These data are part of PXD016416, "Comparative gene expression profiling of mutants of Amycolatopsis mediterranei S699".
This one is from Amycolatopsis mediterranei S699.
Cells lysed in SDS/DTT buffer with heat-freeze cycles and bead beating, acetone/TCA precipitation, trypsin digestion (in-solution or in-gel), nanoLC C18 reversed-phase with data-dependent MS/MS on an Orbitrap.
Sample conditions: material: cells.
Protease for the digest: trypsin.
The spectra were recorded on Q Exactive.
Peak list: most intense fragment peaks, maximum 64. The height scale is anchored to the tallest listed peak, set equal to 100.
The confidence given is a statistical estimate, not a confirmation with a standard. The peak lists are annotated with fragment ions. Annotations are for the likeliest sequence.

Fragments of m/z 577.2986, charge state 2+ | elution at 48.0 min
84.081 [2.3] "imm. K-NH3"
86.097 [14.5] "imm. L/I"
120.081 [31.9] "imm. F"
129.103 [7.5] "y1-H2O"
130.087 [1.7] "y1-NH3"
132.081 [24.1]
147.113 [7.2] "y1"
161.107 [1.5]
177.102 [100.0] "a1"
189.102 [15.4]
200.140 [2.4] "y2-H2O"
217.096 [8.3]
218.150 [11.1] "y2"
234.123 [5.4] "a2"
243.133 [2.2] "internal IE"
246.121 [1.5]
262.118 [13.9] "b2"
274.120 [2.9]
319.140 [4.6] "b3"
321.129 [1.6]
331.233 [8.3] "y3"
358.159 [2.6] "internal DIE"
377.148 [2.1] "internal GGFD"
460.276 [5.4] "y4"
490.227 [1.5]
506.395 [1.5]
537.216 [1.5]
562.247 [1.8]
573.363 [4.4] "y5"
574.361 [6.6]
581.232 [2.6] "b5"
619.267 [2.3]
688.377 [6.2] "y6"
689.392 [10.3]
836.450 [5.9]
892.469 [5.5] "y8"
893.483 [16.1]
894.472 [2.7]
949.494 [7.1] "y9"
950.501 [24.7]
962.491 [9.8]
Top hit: [Carbamidomethyl]-FGGFDIEIAK
Match probability: 0.85
Could also be: nothing close
Calculated mass: 1152.5815 Da | Matched intensity: 64% | Backbone bonds with an ion: 9 of 9 | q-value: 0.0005 | From protein: ABC transporter substrate-binding protein (RAM_12015, A0A9R0NUI9)